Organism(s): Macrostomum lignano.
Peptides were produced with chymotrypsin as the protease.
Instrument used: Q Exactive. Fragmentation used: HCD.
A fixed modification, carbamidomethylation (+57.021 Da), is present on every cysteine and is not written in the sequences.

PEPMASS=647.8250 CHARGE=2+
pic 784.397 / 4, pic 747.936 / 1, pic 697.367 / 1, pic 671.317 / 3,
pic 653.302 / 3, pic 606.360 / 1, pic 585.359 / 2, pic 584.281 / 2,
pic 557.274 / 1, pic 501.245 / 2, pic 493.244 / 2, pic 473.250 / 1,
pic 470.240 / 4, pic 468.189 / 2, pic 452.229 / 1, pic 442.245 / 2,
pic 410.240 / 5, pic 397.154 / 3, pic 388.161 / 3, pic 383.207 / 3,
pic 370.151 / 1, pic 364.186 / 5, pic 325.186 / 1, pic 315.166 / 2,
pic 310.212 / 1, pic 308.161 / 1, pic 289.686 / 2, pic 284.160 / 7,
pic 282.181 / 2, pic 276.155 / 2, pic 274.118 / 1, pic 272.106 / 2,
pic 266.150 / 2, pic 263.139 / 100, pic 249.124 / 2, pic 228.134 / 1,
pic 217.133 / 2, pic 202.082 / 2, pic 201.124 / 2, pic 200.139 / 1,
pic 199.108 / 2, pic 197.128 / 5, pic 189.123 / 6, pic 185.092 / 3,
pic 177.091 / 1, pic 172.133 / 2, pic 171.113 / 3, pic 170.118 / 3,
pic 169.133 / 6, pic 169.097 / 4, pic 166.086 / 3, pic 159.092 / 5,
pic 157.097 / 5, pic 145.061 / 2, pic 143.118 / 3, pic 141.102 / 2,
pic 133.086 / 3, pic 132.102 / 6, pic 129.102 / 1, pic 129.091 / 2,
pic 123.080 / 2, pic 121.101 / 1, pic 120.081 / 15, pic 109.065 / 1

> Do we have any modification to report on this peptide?
No reportable modification.

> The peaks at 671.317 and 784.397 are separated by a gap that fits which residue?
gap=113.080; residue=leucine or isoleucine (L/I); residue mass=113.084

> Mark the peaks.
ion	m/z
y1 +F	166.086
y2 +P	263.139
y3 +T	364.186
b2 +SP	185.092
b3 +V	284.160
b4 +W	470.240
b5 +S	557.274
b6 +N	671.317
b7 +I	784.397
y4-H2O	493.244
b3-H2O	266.150
b4-H2O	452.229
b6-H2O	653.302
a2	157.097
a4	442.245
int(PV-CO)	169.133
int(TP-CO)	171.113
int(PV)	197.128
int(TP)	199.108
int(NI-CO)	200.139
int(SN)	202.082
int(NI)	228.134
int(FT)	249.124
int(WS)	274.118
int(SNI)	315.166
int(WSN-H2O)	370.151
int(PVW)	383.207
int(WSN)	388.161
int(WSNI)	501.245
int(PVWSN)	584.281
int(PVWSNI)	697.367
imm F	120.081
imm W	159.092

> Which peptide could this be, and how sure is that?
1. SPVWSNIFTPF (prob. 99%)

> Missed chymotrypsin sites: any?
Cleavage did not occur after W4 and F8; the total is 2.

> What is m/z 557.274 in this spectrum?
For m/z 557.274, the assignment is b5: the first 5 residues (SPVWS), charge 1+.

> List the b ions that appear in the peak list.
b2, b3, b4, b5, b6 and b7.

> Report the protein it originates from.
VWFD domain-containing protein (A0A1I8H5S9), residues 1431 to 1441 (shared; other genes: 3).